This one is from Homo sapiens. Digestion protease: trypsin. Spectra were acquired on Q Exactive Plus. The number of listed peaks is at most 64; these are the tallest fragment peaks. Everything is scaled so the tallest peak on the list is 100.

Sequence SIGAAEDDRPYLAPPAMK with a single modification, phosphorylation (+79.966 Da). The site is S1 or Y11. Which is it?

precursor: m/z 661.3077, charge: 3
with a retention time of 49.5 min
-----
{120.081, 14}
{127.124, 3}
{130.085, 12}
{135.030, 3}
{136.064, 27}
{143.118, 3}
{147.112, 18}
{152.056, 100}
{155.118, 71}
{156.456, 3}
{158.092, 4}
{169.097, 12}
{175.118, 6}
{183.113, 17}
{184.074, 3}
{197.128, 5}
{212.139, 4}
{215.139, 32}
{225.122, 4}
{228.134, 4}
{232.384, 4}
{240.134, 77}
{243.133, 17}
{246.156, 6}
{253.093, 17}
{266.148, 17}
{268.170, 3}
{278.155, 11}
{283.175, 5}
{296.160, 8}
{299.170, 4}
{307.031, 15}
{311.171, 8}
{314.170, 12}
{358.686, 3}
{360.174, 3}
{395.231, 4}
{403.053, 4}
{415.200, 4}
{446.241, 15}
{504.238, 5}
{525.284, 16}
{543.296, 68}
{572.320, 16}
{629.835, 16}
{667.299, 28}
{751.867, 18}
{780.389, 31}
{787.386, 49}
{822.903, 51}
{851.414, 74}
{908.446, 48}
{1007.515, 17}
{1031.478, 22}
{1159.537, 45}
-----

Modified at S1: S(+79.97)IGAAEDDRPYLAPPAMK. Localization to S1 is in line with y14^2 at 787.386, y15^2 at 822.903 and y16^2 at 851.414; localization to Y11 is not.

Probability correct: 99%
Annotation: {"240.134": "b3-98", "851.414": "y16^2", "543.296": "y5", "822.903": "y15^2", "787.386": "y14^2", "147.112": "y1", "751.867": "y13^2", "183.113": "b2-98", "266.148": "int. APP", "253.093": "a2", "572.320": "y10^2", "629.835": "y11^2", "446.241": "y4", "169.097": "int. AP", "130.085": "y1-17", "278.155": "y2", "311.171": "b4-98"}